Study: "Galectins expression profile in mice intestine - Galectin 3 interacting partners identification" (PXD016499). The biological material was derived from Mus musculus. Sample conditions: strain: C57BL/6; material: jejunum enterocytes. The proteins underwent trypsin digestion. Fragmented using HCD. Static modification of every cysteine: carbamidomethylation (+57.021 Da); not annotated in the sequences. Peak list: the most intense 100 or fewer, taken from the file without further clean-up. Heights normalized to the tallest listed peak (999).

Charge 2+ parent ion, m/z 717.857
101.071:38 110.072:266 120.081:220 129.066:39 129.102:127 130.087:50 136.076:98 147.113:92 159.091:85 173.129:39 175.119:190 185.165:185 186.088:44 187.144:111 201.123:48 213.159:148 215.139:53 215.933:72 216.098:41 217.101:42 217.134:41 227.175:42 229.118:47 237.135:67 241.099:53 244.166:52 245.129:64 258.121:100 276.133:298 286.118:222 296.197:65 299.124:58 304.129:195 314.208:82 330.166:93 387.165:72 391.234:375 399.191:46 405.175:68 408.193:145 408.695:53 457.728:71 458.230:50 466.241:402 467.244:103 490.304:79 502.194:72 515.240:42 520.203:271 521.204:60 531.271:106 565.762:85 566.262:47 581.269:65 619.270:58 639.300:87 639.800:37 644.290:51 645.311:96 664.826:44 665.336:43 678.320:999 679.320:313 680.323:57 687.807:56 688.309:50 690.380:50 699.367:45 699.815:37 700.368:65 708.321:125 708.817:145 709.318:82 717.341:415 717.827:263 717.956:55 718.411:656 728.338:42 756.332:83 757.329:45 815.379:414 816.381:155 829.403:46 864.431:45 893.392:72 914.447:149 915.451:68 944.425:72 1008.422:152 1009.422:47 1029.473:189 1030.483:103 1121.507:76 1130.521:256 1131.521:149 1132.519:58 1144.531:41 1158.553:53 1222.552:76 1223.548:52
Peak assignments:
- 175.119: y1
- 185.165: a2
- 213.159: b2
- 296.197: b3-H2O
- 314.208: b3
- 531.271: y4
- 645.311: y5
- 829.403: y7-CH4SO
- 893.392: y7
- 944.425: y8-CH4SO
- 1008.422: y8
- 1009.422: y8 13C
- 1121.507: y9
- 1158.553: y10-CH4SO
- 1222.552: y10
- 1223.548: y10 13C
Suggested sequence: VLTLDTM[Oxidation]NPCVR
Confidence: fairly high, 90%
Also possible: nothing close
Mods: oxidation on M7
Molecular formula: C59H103N17O20S2
Intensity explained: 13%
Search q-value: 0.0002
Neutral mass: 1433.699 Da